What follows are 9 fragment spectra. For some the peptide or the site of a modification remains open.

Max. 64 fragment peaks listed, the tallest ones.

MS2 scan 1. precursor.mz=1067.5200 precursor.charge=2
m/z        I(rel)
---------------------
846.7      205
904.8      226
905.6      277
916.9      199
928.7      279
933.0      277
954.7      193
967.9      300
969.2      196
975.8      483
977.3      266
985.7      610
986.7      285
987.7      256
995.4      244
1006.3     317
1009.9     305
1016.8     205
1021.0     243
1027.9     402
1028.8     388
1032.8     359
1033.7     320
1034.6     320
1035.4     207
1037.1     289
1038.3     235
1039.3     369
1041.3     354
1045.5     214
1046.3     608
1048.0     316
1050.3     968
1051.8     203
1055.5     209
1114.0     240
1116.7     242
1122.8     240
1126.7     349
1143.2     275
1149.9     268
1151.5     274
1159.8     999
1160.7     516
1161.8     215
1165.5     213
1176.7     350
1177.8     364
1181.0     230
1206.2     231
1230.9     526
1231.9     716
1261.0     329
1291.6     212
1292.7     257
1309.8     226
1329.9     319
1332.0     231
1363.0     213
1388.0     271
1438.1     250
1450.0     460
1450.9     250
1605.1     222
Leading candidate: IEESAFQVASSGDGGDPVAAVK [0.90]
Calculated mass: 2133.0226 Da | Bonds covered: 5 of 21 | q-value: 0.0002
Peak annotations: b(8) (904.8); y(10) (928.7); b(9) (975.8); y(11) (985.7); y(11) 13C (986.7); b(11) (1149.9); y(13) (1159.8); y(13) 13C (1160.7); y(14) (1230.9); y(15) (1329.9)

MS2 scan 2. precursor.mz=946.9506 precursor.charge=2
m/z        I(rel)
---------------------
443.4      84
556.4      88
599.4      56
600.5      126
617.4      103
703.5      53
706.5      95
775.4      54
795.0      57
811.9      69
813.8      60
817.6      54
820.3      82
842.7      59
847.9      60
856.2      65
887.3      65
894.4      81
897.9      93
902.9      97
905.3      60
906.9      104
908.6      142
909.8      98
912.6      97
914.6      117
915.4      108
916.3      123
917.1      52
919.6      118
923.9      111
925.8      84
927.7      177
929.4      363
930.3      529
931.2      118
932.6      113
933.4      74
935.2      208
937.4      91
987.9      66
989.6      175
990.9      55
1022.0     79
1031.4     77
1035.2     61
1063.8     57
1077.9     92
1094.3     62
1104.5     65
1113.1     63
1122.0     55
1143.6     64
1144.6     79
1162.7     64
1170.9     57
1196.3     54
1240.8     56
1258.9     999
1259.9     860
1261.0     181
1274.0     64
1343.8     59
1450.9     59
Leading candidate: FGTSNGAPGDATGGFLGPGGR [0.90]
Calculated mass: 1891.8813 Da | Bonds covered: 7 of 20 | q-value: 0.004
Peak annotations: y(5) (443.4); y(6) (556.4); b(7)-H2O (617.4); y(7) (703.5); y(9) (817.6); b(10)-NH3 (887.3); y(11) (989.6); y(12) (1104.5); y(13)-H2O (1143.6); y(13)-NH3 (1144.6); y(14) (1258.9); y(14) 13C (1259.9)

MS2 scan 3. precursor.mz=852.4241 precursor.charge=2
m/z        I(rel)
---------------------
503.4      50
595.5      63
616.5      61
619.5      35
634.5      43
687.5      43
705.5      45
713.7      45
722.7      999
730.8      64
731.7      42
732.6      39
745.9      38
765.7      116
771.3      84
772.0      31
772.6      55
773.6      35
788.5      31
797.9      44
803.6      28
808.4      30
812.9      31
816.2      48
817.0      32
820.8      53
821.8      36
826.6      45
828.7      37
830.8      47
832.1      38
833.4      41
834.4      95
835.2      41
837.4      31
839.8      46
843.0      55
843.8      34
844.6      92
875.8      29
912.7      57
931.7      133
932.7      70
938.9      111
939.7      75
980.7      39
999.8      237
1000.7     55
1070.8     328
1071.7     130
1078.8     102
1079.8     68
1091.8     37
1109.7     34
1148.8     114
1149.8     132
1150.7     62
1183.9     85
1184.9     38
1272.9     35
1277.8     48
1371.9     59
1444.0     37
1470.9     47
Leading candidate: EMPYIASM[Oxidation]GIYVVSK [0.99]
Calculated mass: 1702.8310 Da | Bonds covered: 10 of 14 | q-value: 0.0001
Peak annotations: b(4)-H2O (503.4); y(5) (595.5); b(5)-H2O (616.5); b(5) (634.5); b(6)-H2O (687.5); b(6) (705.5); y(13)²⁺ (722.7); y(7) (765.7); y(8) (912.7); y(9) (999.8); y(9) 13C (1000.7); y(10) (1070.8); y(10) 13C (1071.7); b(10)-H2O (1091.8); b(10) (1109.7); y(11) (1183.9); y(11) 13C (1184.9); b(11) (1272.9); b(12) (1371.9); y(13) (1444.0); b(13) (1470.9)

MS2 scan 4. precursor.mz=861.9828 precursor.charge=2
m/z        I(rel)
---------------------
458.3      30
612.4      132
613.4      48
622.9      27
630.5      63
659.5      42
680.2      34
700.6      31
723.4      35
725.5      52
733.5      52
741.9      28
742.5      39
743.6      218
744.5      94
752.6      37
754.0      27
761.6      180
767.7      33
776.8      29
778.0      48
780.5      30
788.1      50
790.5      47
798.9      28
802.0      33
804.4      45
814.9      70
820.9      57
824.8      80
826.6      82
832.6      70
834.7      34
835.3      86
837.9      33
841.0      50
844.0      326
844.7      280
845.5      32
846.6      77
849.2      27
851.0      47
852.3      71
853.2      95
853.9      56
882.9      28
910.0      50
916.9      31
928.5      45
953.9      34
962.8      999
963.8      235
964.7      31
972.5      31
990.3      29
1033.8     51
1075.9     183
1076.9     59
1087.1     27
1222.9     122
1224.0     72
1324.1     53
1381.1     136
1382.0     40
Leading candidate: EGGVGTFIPIFFGLLR [0.90]
Calculated mass: 1721.9505 Da | Bonds covered: 6 of 15 | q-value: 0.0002
Peak annotations: b(7)-H2O (630.5); b(8)-H2O (743.6); b(8)-H2O 13C (744.5); y(6) (752.6); b(8) (761.6); precursor-H2O²⁺ (853.2); y(8) (962.8); y(8) 13C (963.8); y(9) (1075.9); y(9) 13C (1076.9); y(10) (1222.9); y(10) 13C (1224.0); y(11) (1324.1); y(12) (1381.1); y(12) 13C (1382.0)

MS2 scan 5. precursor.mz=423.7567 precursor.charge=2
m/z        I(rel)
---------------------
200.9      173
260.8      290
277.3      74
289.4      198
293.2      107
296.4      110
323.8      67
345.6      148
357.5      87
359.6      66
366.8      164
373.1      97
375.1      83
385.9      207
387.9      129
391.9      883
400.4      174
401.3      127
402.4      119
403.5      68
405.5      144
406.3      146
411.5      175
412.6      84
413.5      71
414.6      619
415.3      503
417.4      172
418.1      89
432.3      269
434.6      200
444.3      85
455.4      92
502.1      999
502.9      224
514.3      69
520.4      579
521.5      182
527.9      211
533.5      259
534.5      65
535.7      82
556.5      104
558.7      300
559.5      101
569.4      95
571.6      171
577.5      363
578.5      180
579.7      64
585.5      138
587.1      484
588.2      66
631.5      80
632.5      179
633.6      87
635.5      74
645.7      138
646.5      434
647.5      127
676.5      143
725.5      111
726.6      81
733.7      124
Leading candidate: LSLTSLGR [0.90]
Calculated mass: 845.4971 Da | Bonds covered: 4 of 7 | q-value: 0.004
Peak annotations: b(3)-H2O (296.4); y(6)²⁺ (323.8); precursor-H2O²⁺ (414.6); y(4) (432.3); y(5) (533.5); y(5) 13C (534.5); y(6) (646.5); y(6) 13C (647.5); y(7) (733.7)

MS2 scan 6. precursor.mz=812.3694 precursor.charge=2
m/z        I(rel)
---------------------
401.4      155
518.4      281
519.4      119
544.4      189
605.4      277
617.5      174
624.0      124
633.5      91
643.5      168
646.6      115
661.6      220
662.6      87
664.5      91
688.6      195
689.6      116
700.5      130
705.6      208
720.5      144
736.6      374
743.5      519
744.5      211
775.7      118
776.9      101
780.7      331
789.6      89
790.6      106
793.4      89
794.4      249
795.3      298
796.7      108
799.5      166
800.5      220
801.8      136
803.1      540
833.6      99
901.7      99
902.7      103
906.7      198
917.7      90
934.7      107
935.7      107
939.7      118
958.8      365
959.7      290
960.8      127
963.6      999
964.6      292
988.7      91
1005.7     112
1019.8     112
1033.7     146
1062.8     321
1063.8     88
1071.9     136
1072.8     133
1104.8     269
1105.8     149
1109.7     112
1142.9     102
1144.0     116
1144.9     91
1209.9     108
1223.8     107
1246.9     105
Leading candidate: EGIDFVGVSDGM[Oxidation]PER [0.99]
Calculated mass: 1622.7246 Da | Bonds covered: 7 of 14 | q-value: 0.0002
Peak annotations: y(3) (401.4); b(5)-H2O (544.4); y(5) (605.4); a(6) (633.5); b(6)-H2O (643.5); b(6) (661.6); b(6) 13C (662.6); b(7)-H2O (700.5); y(6) (720.5); b(8)-H2O (799.5); precursor-H2O²⁺ (803.1); y(8) (906.7); y(9) (963.6); y(9) 13C (964.6); b(10) (1019.8); y(10) (1062.8); y(10) 13C (1063.8); y(11) (1209.9); b(12) (1223.8)

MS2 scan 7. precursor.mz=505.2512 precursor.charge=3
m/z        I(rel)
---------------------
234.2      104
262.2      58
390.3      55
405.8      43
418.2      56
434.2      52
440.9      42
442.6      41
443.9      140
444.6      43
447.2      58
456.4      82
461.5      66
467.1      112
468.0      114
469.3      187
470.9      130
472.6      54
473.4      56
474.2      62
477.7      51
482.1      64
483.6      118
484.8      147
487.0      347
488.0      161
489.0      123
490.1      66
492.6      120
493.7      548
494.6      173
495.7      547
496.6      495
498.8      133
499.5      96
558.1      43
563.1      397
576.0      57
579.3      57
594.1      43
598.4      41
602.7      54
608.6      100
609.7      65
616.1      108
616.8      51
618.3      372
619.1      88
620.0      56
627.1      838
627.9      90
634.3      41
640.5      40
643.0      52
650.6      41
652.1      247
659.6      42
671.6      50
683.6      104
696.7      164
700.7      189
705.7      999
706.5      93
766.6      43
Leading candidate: NFQTHPDVNNSIK [0.80]
Peak annotations: a(2) (234.2); b(2) (262.2); b(3) (390.3); y(8)²⁺ (443.9); b(4)-NH3 (474.2); precursor-H2O³⁺ (499.5); y(10)²⁺ (563.1); y(11)²⁺ (627.1); b(11)²⁺ (627.9); y(12)²⁺ (700.7)

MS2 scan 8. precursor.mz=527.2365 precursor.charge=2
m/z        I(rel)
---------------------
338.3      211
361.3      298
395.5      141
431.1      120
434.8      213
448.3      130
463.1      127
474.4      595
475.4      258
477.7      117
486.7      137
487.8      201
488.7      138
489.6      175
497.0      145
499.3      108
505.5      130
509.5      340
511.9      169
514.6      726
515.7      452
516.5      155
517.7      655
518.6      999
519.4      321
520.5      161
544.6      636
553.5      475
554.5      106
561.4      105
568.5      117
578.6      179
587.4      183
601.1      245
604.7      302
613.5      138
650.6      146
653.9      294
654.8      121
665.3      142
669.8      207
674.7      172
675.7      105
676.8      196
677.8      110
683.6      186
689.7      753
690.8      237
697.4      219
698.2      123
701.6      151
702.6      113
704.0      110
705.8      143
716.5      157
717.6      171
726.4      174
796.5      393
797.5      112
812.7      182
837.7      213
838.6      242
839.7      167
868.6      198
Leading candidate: WAVEDDYR [0.90]
Calculated mass: 1052.4563 Da | Bonds covered: 4 of 7 | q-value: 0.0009
Peak annotations: y(2) (338.3); precursor-H2O²⁺ (518.6); y(4) (568.5); y(5) (697.4); y(5) 13C (698.2); b(6) (716.5); y(6) (796.5); y(6) 13C (797.5)

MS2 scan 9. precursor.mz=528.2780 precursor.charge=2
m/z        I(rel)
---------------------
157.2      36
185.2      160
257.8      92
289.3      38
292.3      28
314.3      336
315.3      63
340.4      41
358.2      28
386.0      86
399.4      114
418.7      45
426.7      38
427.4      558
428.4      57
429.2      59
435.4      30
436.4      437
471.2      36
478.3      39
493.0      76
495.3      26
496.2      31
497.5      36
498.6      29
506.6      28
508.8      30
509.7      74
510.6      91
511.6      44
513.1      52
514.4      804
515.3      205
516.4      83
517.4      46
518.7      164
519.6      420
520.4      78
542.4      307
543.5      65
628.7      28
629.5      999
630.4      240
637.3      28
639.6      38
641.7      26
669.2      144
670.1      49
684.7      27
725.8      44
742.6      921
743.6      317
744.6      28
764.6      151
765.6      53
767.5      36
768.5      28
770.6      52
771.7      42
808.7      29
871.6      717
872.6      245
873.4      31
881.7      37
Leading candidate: ALEIDPQNR [0.99]
Calculated mass: 1054.5407 Da | Bonds covered: 6 of 8 | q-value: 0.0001
Peak annotations: b(2) (185.2); y(4)²⁺ (257.8); y(2) (289.3); b(3) (314.3); y(3)-H2O or a(4) (399.4); b(4) (427.4); b(4) 13C (428.4); y(7)²⁺ (436.4); y(4)-NH3 (497.5); y(4) (514.4); y(4) 13C (515.3); precursor-H2O²⁺ (519.6); b(5) (542.4); b(5) 13C (543.5); y(5) (629.5); y(5) 13C (630.4); b(6) (639.6); y(6) (742.6); y(6) 13C (743.6); b(7) (767.5); y(7) (871.6); y(7) 13C (872.6)

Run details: Species sampled: Selaginella moellendorffii. The proteins were cleaved with trypsin. Mass spectrometer: Orbitrap Fusion Lumos. Fragment masses are of low resolution, good to about 0.5 m/z.